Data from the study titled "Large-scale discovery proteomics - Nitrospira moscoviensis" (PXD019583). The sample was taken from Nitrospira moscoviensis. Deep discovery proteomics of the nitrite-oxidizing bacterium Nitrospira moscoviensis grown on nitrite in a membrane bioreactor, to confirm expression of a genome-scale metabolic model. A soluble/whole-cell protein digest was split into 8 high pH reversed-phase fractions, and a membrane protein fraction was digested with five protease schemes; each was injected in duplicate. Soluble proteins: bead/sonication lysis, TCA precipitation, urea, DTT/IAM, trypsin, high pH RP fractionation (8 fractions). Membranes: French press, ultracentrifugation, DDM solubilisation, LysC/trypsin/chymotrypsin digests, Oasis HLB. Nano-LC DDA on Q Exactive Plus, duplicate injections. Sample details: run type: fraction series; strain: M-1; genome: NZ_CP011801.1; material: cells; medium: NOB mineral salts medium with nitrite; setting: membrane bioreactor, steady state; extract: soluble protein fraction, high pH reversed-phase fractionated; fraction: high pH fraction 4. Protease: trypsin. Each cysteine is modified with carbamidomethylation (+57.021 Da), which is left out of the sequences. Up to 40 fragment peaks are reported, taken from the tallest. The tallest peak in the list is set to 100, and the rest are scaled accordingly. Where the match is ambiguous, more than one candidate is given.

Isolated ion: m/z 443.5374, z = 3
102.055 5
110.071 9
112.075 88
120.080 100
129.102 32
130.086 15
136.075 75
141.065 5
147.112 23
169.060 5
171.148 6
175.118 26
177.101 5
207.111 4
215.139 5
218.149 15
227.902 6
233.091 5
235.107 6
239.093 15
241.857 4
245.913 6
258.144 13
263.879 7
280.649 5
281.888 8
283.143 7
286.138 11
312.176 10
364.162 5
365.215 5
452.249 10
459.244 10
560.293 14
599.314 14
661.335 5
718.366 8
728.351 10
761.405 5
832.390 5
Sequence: EGFYNGTTFHR
Certainty: 0.99
Competing matches: none
Mods: none
Elemental formula: C60H81N17O18
Calculated mass: 1327.5945 Da
Mass error: -3.1 ppm
Intensity explained: 45%
Bond coverage: 7 of 10
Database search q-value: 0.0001
Source protein: Peptidyl-prolyl cis-trans isomerase (ppiB, A0A0K2GAE0)
Protein positions: 46-56
Precursor neutral mass: 1327.590 Da
Order not fixed by the main ion series: E1-Y4
Labelled peaks: a1 (102.055); imm H (110.071); imm F (120.080); imm Y (136.075); b2-H2O (169.060); y1 (175.118); y4^2 (280.649); y2 (312.176); y3 (459.244); y4 (560.293); y5 (661.335); y6 (718.366); y7 (832.390)